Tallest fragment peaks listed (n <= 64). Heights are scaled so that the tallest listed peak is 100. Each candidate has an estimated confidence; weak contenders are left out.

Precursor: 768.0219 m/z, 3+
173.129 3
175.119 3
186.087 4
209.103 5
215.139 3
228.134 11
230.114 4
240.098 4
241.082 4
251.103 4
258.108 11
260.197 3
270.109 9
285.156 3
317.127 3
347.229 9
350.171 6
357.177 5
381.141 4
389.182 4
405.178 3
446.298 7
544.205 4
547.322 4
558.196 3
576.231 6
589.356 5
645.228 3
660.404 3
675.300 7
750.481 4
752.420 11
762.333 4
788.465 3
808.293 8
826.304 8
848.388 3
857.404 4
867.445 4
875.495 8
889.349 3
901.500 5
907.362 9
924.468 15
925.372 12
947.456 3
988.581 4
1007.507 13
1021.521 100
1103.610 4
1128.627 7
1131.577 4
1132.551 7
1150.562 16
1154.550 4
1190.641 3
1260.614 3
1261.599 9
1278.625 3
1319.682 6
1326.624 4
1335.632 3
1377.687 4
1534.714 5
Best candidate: DGSC(cam)GVSYVVQEPGDYE(me)VSIK
Estimated confidence: good, 90%
PTMs: carbamidomethylation on C4 and methylation on E17
Explained intensity: 70%
Cleavages seen: 12 of 20
Observed mass: 2301.044 Da
Stretches of unproven order: D1-Y8, I20-K21
Annotated peaks:
y4-NH3 2+: 215.139
internal VQ: 228.134
internal QE-CO: 230.114
internal QE-H2O: 240.098
internal SY: 251.103
internal QE: 258.108
y2: 260.197
internal PGD: 270.109
internal C(cam)GV: 317.127
y3: 347.229
internal VSY: 350.171
internal VQE: 357.177
y4: 446.298
b6-H2O: 558.196
internal PGDYE(me): 576.231
y5: 589.356
b7-H2O: 645.228
internal PGDYE(me)V: 675.300
y6: 752.420
b8-H2O: 808.293
b8: 826.304
y7: 867.445
b9-H2O: 907.362
y8: 924.468
b9: 925.372
y9: 1021.521
y10-H2O: 1132.551
y10: 1150.562
y11-H2O: 1260.614
y11-NH3: 1261.599
y11: 1278.625
y12: 1377.687

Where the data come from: The study's record names Homo sapiens and Mus musculus. Sample conditions: strain: C2 myotubes; material: myotube lysate pull-down eluate (gel band). Proteolysis: trypsin. For these measurements the instrument was Q Exactive. Note that fragments of known charge are reported as if singly charged.